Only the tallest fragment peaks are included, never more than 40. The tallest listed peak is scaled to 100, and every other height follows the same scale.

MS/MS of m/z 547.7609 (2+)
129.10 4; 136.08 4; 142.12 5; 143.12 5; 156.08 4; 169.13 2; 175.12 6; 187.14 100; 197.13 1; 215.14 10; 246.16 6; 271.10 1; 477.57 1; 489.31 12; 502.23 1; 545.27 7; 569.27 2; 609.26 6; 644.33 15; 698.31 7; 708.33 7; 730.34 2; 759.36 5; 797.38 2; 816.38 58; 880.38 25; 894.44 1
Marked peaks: 175.12 is y1+ +R | 246.16 is y2+ +A | 609.26 is y5+ +SM[Oxidation]E | 708.33 is y6+ +V | 880.38 is y8+ +GD | 215.14 is b2+ +TI | 545.27 is y5-CH4SO+ | 644.33 is y6-CH4SO+ | 759.36 is y7-CH4SO+ | 816.38 is y8-CH4SO+ | 197.13 is b2-H2O+ | 187.14 is a2+
Sequence: TIGDVSM[Oxidation]EAR, probability 0.99
Chemical formula: C43H75N13O18S; Calculated monoisotopic mass: 1093.5074 Da; Mass error: -0.1 ppm; Bonds covered: 5 of 9; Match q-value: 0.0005; Residues the ladder does not order: T1-I2, G3-D4, S6-E8

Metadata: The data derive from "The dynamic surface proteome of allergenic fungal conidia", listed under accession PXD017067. Sample details: material: resting conidia. Cleavage enzyme: trypsin. The spectra were recorded on Q Exactive.